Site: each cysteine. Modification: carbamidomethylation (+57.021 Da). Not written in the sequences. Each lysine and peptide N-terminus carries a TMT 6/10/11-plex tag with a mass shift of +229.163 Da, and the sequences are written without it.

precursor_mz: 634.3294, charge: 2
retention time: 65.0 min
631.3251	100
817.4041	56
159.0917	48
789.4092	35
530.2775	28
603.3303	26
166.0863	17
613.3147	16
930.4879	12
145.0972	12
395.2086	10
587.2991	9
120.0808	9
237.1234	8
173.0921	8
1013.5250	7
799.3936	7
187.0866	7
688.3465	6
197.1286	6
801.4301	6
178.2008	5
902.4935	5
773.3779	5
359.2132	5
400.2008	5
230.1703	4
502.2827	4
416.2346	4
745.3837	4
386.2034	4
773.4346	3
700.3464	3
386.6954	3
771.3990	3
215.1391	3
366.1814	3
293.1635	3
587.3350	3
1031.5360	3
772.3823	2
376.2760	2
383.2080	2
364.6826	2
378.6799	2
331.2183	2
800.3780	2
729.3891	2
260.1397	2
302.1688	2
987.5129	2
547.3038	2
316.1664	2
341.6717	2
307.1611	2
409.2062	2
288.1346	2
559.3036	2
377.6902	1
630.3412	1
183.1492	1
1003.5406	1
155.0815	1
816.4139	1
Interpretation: EGNTWLTAF (confidence 0.99)
Calculated monoisotopic mass: 1266.6447 Da; Explained intensity: 79%; Bonds covered: 8 of 8; Peptide ends: one end was not made by the enzyme
Peak labels: imm. F = 120.0808; internal TA-CO = 145.0972; internal TA-H2O = 155.0815; imm. W = 159.0917; y1 = 166.0863; internal TA = 173.0921; internal LT-H2O = 197.1286; internal LT = 215.1391; whole tag = 230.1703; y2 = 237.1234; internal TW-CO = 260.1397; internal TW = 288.1346; a1 = 331.2183; b1 = 359.2132; b2 = 416.2346; a3 = 502.2827; b3 = 530.2775; a4 = 603.3303; b4-H2O = 613.3147; b4 = 631.3251; a5 = 789.4092; b5-H2O = 799.3936; b5-NH3 = 800.3780; b5 = 817.4041; a6 = 902.4935; b6 = 930.4879; a7 = 1003.5406; b7-H2O = 1013.5250; b7 = 1031.5360

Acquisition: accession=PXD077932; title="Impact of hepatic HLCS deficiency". The specimen is from Mus musculus. Sample conditions: run type: fraction series; material: liver; genotype: Hlcs floxed; time: 24 h fasted; tmt mix: eGFP-injected control and iCre-injected Hlcs liver knockout; fraction: 2. The digestion used trypsin. Instrument: Orbitrap Fusion Lumos (fragmentation by HCD).